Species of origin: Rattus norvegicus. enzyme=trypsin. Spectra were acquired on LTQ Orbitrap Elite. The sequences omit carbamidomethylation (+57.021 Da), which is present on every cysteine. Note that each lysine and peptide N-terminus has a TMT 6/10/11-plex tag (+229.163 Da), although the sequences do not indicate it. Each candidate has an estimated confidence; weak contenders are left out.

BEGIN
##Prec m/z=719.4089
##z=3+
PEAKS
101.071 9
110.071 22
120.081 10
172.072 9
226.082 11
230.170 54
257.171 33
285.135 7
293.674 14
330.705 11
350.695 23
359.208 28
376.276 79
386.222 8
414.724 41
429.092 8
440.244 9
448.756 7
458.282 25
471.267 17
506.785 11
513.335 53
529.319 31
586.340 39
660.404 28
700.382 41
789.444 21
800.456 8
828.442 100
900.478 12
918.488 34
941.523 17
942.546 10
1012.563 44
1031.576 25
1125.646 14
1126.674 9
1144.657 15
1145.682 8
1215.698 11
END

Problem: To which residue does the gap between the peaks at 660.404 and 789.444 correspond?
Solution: The residue mass of glutamate (E) is 129.043, which matches the gap of 129.040.

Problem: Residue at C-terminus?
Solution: K, lysine.

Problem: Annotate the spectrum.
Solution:
376.276 y1
513.335 y2
257.171 y2^2
660.404 y3
330.705 y3^2
789.444 y4
918.488 y5
1031.576 y6
1144.657 y7
1215.698 y8
458.282 b2
529.319 b3
586.340 b4
700.382 b5
828.442 b6
941.523 b7
1012.563 b8
1125.646 b9
386.222 y4-H2O^2
900.478 y5-H2O
172.072 GN internal
285.135 FH internal
101.071 immonium Q
110.071 immonium H
120.081 immonium F
230.170 cleaved tag

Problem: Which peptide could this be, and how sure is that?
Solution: LDAGNQLALIEEFHK, probability 0.99

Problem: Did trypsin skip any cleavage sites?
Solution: No missed sites.

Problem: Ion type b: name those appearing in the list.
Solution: b2, b3, b4, b5, b6, b7, b8 and b9.

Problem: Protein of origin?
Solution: Stalled ribosome sensor GCN1 (Gcn1, F1LRI5), residues 2223 to 2237 (shared; other genes: 1).

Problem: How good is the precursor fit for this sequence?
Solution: Theoretical m/z = 719.4087, thus error = +0.3 ppm.